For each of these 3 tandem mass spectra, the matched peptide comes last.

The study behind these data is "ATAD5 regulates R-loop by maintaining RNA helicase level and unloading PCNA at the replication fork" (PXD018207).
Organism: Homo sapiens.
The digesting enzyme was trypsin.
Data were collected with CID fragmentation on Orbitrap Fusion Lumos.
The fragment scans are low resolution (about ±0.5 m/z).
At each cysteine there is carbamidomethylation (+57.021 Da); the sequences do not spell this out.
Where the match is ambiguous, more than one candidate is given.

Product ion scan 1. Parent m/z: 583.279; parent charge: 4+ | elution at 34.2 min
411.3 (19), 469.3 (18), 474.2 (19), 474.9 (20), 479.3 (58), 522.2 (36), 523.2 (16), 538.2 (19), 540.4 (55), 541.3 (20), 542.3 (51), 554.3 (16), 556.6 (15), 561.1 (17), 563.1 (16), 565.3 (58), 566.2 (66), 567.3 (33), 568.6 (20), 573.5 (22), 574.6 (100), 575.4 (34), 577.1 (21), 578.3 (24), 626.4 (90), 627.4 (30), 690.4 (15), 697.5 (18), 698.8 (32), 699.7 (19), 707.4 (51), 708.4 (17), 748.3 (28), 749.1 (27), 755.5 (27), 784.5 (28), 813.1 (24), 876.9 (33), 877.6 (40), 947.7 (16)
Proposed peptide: AKQDM(+15.99)ACLIREYQEVMNSK - highly likely
Fragment matches:
m/z 411.3: b7²⁺
m/z 479.3: y4
m/z 542.3: b13³⁺
m/z 578.3: y5
m/z 698.8: y11²⁺
m/z 707.4: y6
m/z 708.4: y6 isotope
m/z 755.5: y12²⁺
m/z 876.9: b14²⁺

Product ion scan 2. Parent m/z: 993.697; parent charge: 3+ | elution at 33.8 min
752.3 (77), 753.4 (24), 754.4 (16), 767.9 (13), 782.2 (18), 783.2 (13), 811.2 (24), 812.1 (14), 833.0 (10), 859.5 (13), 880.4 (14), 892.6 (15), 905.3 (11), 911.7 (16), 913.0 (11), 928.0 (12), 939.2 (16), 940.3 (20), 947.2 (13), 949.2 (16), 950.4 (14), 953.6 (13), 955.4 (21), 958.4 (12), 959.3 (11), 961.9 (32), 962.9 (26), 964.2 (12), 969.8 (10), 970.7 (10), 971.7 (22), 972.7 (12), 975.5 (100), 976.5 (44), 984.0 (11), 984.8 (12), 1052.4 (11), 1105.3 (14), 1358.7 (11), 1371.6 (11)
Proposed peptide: M(+15.99)TGSCCGSTLSSLSYGGGCCQPCCCR - highly likely
Fragment matches:
m/z 752.3: y5
m/z 753.4: y5 isotope
m/z 767.9: y12²⁺
m/z 811.2: y13²⁺
m/z 880.4: y6
m/z 911.7: y15²⁺
m/z 940.3: b9-H2O
m/z 958.4: b9
m/z 970.7: b19²⁺
m/z 1105.3: y19²⁺ or b21-H2O²⁺
m/z 1358.7: b13
m/z 1371.6: y11

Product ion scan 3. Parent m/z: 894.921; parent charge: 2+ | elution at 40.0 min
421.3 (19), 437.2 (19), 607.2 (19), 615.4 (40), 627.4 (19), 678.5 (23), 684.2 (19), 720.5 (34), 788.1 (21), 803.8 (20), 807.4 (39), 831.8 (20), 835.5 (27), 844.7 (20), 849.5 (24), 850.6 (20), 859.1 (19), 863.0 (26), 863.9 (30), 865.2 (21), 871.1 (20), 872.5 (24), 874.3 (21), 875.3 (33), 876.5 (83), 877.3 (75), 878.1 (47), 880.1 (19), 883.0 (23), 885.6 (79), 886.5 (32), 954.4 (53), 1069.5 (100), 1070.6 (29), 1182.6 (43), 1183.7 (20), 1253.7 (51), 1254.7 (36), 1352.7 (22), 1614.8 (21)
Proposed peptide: LCYVALDFEQEM(+15.99)VR - almost certain
Fragment matches:
m/z 421.3: y3
m/z 437.2: b3
m/z 607.2: b5
m/z 627.4: y10²⁺
m/z 678.5: y5
m/z 720.5: b6
m/z 807.4: y6
m/z 835.5: b7
m/z 885.6: parent-H2O²⁺
m/z 954.4: y7
m/z 1069.5: y8
m/z 1070.6: y8 isotope
m/z 1182.6: y9
m/z 1183.7: y9 isotope
m/z 1253.7: y10
m/z 1254.7: y10 isotope
m/z 1352.7: y11
m/z 1614.8: b13